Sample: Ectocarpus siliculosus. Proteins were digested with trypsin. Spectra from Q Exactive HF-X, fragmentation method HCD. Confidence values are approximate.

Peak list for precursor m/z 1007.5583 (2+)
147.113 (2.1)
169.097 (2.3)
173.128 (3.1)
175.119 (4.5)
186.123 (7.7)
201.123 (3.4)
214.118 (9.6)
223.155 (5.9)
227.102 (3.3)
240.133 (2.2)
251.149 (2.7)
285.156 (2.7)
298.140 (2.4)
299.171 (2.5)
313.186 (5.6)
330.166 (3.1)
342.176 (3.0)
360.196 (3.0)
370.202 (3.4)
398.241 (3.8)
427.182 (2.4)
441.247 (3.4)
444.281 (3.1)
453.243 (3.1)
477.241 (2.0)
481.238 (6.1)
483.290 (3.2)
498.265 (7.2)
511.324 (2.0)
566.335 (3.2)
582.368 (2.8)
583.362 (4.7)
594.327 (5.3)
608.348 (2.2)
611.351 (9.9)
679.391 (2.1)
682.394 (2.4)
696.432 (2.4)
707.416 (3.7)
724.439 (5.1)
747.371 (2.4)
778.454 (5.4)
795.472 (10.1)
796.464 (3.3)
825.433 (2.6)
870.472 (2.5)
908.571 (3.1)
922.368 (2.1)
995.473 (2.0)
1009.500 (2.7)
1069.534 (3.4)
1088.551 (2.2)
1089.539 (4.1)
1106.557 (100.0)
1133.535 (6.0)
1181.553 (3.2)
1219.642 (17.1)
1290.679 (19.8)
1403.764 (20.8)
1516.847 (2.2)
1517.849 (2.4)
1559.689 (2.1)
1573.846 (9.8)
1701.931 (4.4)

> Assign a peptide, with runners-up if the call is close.
1. NVVGAGILAIPGGVTAFSQSR (99%)

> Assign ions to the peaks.
* 1106.557 = y11+
* 1403.764 = y14+
* 1290.679 = y13+
* 1219.642 = y12+
* 795.472 = b9+
* 611.351 = b7+
* 214.118 = b2+
* 186.123 = a2+
* 498.265 = b6+
* 481.238 = b6-NH3+
* 313.186 = b3+
* 594.327 = b7-NH3+
* 724.439 = b8+
* 175.119 = y1+
* 1701.931 = y18+
* 1089.539 = y11-NH3+
* 441.247 = b5+
* 201.123 = internal-VT
* 173.128 = internal-VT-CO
* 1009.500 = y10+
* 285.156 = internal-VGAG
* 299.171 = internal-GAGI
* 1517.849 = y15+ iso1
* 1088.551 = y11-H2O+
* 1516.847 = y15+
* 477.241 = y4+